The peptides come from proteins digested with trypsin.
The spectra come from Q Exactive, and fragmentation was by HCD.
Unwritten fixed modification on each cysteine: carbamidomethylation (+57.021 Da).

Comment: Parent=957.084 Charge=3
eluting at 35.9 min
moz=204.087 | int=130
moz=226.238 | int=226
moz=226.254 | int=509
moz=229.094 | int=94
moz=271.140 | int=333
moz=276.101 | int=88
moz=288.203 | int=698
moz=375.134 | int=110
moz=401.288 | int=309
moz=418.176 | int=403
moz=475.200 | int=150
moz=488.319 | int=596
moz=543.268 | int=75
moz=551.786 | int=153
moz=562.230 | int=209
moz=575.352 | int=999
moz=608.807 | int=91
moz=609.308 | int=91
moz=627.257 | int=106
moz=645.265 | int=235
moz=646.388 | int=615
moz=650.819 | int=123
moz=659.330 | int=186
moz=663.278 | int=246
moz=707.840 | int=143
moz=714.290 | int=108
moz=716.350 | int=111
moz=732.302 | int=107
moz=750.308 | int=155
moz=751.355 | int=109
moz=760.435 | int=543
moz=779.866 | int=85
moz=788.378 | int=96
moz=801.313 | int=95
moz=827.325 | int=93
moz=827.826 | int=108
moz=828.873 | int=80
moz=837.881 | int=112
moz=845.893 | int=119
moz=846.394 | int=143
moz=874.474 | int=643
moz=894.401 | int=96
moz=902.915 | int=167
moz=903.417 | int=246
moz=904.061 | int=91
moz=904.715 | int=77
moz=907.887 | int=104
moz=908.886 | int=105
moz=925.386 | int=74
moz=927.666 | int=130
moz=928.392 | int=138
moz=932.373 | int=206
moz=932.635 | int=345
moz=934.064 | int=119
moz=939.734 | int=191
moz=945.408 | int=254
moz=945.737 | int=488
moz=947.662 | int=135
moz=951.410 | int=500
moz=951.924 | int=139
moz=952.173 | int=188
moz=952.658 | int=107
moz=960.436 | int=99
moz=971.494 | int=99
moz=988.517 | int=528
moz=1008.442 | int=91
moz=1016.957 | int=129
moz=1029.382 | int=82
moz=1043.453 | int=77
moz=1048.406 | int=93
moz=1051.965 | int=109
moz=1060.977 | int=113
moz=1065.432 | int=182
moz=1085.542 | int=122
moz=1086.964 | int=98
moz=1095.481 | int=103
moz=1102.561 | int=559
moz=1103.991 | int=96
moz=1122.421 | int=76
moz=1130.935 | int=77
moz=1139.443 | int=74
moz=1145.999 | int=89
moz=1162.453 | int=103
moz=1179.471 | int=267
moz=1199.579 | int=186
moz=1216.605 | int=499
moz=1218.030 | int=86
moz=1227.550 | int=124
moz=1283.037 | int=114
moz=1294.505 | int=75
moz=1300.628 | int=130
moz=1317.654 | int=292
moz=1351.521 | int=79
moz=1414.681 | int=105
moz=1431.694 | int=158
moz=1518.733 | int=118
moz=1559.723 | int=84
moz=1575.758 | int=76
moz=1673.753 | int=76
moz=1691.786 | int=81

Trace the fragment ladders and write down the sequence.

With m/z 957.084 and charge 3+, the precursor has a neutral mass of 2868.230 Da.

y series, read from the C-terminus, beginning at water plus a proton (19.018):
y2 288.203: +269.185 = tentatively L/I + R, order unknown
y3 401.288: +113.085 = L/I
y4 488.319: +87.031 = S
y5 575.352: +87.033 = S
y6 646.388: +71.036 = A
y7 760.435: +114.047 = N
y8 874.474: +114.039 = N
y9 988.517: +114.043 = N
y10 1102.561: +114.044 = N
y11 1216.605: +114.044 = N
y12 1317.654: +101.049 = T
y13 1431.694: +114.040 = N
y14 1518.733: +87.039 = S
y15 1575.758: +57.025 = G
Gap between the last y ion and the whole peptide (MH+): 1293.48 = an unassigned stretch

Reading the b ions from the N-terminus, with a proton (1.007) as the start:
b 271.140: +270.133 = tentatively N + R, order unknown
b 418.176: +147.036 = M(+15.99)
b 475.200: +57.024 = G
b 562.230: +87.030 = S
b 663.278: +101.048 = T
b 750.308: +87.030 = S
b 1065.432: +315.124 = tentatively E + W, order unknown
b 1179.471: +114.039 = N
b 1294.505: +115.034 = a mass that would fit D
b 1351.521: +57.016 = G

Putting the steps together: [270.133]M[+15.9949]GSTS[315.124]N[115.034]GSNTNNNNNASSL[269.185]. This is not a full sequence. I and L are not distinguished.

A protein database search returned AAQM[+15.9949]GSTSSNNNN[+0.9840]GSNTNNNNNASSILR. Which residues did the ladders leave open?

270.133 = AAQ (calculated 270.133)
315.124 = SNN (calculated 315.118)
115.034 = N[+0.9840] (calculated 115.027)
269.185 = LR (calculated 269.185)
Total: 2868.229 Da calculated, 2868.230 Da from the precursor.

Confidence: 0.99
Identified fragments: 229.094 [int NN], 271.140 [b3], 276.101 [int QM[+15.9949]], 288.203 [y2], 401.288 [y3], 418.176 [b4], 475.200 [b5], 488.319 [y4], 543.268 [y10-NH3++], 551.786 [y10++], 562.230 [b6], 575.352 [y5], 608.807 [y11++], 609.308 [y11++ M+1], 645.265 [b7-H2O], 646.388 [y6], 650.819 [y12-NH3++], 659.330 [y12++], 663.278 [b7], 707.840 [y13-NH3++], 716.350 [y13++], 732.302 [b8-H2O], 750.308 [b8], 751.355 [y14-NH3++], 760.435 [y7], 779.866 [y15-NH3++], 788.378 [y15++], 845.893 [y16++], 846.394 [y16++ M+1], 874.474 [y8], 894.401 [y17-NH3++], 902.915 [y17++], 903.417 [y17++ M+1], 951.410 [p-NH3+++], 971.494 [y9-NH3], 988.517 [y9], 1008.442 [y19-NH3++], 1016.957 [y19++], 1048.406 [b11-NH3], 1051.965 [y20-NH3++], 1065.432 [b11], 1085.542 [y10-NH3], 1095.481 [y21-NH3++], 1102.561 [y10], 1103.991 [y21++], 1145.999 [y22-NH3++], 1162.453 [b12-NH3], 1179.471 [b12], 1199.579 [y11-NH3], 1216.605 [y11], 1218.030 [y24-NH3++], 1294.505 [b13], 1300.628 [y12-NH3], 1317.654 [y12], 1351.521 [b14], 1414.681 [y13-NH3], 1431.694 [y13], 1518.733 [y14], 1575.758 [y15], 1673.753 [y16-NH3]